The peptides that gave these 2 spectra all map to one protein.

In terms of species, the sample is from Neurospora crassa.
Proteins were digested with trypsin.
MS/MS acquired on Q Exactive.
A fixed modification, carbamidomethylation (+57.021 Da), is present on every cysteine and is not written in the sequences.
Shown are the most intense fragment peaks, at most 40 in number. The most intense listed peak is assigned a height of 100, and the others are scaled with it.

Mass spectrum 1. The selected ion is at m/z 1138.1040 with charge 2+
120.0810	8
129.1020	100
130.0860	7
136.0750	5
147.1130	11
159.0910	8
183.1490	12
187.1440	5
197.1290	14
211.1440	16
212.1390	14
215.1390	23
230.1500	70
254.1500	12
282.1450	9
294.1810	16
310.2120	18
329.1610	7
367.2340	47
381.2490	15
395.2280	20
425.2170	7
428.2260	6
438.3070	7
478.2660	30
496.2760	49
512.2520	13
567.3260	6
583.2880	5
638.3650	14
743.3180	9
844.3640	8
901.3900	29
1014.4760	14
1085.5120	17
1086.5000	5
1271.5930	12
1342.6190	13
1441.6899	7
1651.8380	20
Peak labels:
147.1130 → y1
294.1810 → y2
425.2170 → y3
512.2520 → y4
583.2880 → y5
743.3180 → y6
844.3640 → y7
901.3900 → y8
1014.4760 → y9
1085.5120 → y10
1271.5930 → y11
1342.6190 → y12
1441.6899 → y13
1651.8380 → y15
282.1450 → b3
395.2280 → b4
496.2760 → b5
129.1020 → y1-H2O
130.0860 → y1-NH3
478.2660 → b5-H2O
254.1500 → a3
367.2340 → a4
183.1490 → internal-PI-CO
187.1440 → internal-IT-CO
197.1290 → internal-IT-H2O
211.1440 → internal-PI
212.1390 → internal-TK-H2O
215.1390 → internal-IT
230.1500 → internal-TK
310.2120 → internal-PIV
329.1610 → internal-AWA
381.2490 → internal-PIVA
428.2260 → internal-VAWA
438.3070 → internal-KPIV
567.3260 → internal-PIVAW
638.3650 → internal-PIVAWA
120.0810 → immonium F
159.0910 → immonium W
Sequence: [-17.0265]-QGIITKPIVAWAIGTCASMFK (confidence 99%)

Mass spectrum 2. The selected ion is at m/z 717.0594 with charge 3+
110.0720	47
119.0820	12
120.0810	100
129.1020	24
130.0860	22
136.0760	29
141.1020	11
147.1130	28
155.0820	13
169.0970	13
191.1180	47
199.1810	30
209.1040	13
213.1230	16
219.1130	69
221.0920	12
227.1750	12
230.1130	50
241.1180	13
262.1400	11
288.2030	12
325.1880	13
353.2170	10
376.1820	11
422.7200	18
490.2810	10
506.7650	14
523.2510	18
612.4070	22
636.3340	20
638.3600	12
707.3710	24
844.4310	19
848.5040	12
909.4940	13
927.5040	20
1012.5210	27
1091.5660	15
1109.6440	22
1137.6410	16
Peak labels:
147.1130 → y1
262.1400 → y2
376.1820 → y3
523.2510 → y4
636.3340 → y5
707.3710 → y6
844.4310 → y7
422.7200 → y7++
1012.5210 → y9
506.7650 → y9++
219.1130 → b2
927.5040 → b9
1137.6410 → b11
129.1020 → y1-H2O
130.0860 → y1-NH3
909.4940 → b9-H2O
191.1180 → a2
1109.6440 → a11
141.1020 → internal-AP-CO
169.0970 → internal-AP
209.1040 → internal-AH
490.2810 → internal-PAHAL
638.3600 → internal-PSRPLS
110.0720 → immonium H
120.0810 → immonium F
Sequence: FAAPSRPLSPLPAHALFNDK (confidence 99%)

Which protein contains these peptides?
Probable ATP-citrate synthase subunit 1 (B14D6.310, Q8X097).

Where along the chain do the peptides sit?
FAAPSRPLSPLPAHALFNDK (33-52), QGIITKPIVAWAIGTCASMFK (289-309).

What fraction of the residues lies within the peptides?
41 of 670 amino acid residues (6%).